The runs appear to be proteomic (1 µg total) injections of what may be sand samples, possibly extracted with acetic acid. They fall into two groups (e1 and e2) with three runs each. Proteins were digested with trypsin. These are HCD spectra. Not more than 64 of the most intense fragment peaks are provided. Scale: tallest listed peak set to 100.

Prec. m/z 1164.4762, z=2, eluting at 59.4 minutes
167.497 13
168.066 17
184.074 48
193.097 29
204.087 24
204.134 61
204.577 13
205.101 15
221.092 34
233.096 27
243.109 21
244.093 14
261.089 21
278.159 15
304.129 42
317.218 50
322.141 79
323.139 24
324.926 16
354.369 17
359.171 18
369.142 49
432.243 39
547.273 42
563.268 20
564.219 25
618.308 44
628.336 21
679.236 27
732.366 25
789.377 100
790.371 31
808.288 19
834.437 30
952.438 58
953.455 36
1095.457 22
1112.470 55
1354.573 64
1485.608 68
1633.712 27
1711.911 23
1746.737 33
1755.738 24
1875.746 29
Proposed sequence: GYTMENFMNQC(cam)YGNADDLGK
Match probability: 0.99
Modified residues: carbamidomethylation on C11
Monoisotopic mass: 2326.9293 Da
Precursor mass error: +3.7 ppm
Fragment matches:
a2 193.097
y2 204.134
int. TM-CO 205.101
b2 221.092
int. TM 233.096
int. NQ 243.109
int. EN 244.093
int. ME 261.089
b3-H2O 304.129
y3 317.218
b3 322.141
y4 432.243
y5 547.273
b5-H2O 564.219
y6 618.308
b6-NH3 679.236
y8 789.377
y9 952.438
y10-NH3 1095.457
y10 1112.470
y12 1354.573
y13 1485.608
y15 1746.737
y16 1875.746